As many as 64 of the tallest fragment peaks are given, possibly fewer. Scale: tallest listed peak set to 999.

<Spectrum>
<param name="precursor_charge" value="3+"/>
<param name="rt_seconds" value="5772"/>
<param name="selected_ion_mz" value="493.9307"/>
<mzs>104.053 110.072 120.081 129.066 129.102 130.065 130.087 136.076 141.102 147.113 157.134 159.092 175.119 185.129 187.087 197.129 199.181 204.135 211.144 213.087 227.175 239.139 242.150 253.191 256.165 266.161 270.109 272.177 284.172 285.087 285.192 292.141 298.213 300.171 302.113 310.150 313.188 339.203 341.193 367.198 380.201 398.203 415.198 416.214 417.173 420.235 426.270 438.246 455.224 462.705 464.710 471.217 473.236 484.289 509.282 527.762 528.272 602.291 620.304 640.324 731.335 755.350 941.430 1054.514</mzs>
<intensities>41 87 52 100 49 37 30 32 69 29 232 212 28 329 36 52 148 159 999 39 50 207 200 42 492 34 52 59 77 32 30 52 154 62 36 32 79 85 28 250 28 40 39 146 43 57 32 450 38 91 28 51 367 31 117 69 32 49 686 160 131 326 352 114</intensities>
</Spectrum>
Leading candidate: GALALLWDMAPGHK
Est. probability: 99%
Molecular formula: C68H106N18O17S
Calculated monoisotopic mass: 1478.7704 Da
Explained intensity: 43%
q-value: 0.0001
Observed mass: 1478.770 Da
Residues the ladder does not order: G1-A2
Identified fragments: 104.053: imm M | 110.072: imm H | 129.066: b2 | 129.102: y1-H2O | 130.087: y1-NH3 | 147.113: y1 | 159.092: imm W | 242.150: b3 | 256.165: ALA internal | 266.161: y2-H2O | 284.172: y2 | 285.192: a4 | 292.141: PGH internal | 298.213: LAL internal | 313.188: b4 | 341.193: y3 | 415.198: LWD internal | 420.235: y4-H2O | 426.270: b5 | 438.246: y4 | 462.705: y8-NH3^2 | 471.217: y8^2 | 484.289: ALLW internal | 509.282: y5 | 527.762: y9^2 | 640.324: y6 | 755.350: y7 | 941.430: y8 | 1054.514: y9

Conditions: The sample is from Methylocystis hydrogenophila. enzyme=trypsin. Recorded on Q Exactive.